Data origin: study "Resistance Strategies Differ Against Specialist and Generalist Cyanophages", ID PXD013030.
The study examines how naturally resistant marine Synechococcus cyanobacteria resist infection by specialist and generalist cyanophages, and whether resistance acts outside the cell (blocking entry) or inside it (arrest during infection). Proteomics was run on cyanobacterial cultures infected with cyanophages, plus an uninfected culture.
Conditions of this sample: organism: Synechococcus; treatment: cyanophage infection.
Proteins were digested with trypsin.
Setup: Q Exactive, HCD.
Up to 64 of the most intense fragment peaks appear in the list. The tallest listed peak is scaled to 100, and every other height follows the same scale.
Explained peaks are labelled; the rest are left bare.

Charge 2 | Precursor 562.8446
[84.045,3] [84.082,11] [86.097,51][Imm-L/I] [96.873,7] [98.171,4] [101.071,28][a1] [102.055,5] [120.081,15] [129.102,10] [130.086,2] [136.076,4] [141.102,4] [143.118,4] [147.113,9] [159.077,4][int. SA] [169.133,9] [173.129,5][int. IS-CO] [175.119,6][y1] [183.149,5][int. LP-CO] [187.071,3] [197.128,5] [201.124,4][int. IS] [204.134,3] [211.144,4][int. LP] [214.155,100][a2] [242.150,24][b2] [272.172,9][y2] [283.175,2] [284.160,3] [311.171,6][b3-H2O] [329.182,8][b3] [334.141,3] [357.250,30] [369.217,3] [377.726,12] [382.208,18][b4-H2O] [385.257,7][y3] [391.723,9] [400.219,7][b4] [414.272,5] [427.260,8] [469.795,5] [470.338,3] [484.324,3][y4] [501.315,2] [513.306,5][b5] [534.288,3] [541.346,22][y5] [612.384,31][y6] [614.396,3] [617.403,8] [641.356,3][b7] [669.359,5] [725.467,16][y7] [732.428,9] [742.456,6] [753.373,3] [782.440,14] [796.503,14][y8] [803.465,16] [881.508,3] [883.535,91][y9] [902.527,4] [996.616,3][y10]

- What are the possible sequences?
  [Carbamidomethyl]-AISALAGVLPR [good, 85%] or something else [speculative, 15%]

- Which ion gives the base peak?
  m/z: 214.155 | Ion: a2 | Description: the first 2 residues (AI), charge 1+, minus CO

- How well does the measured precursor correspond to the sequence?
  Referenced to the computed m/z of 562.8429, the error is +2.9 ppm.

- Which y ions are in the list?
  y1, y2, y3, y4, y5, y6, y7, y8, y9 and y10.

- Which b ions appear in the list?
  b2, b3, b4, b5 and b7.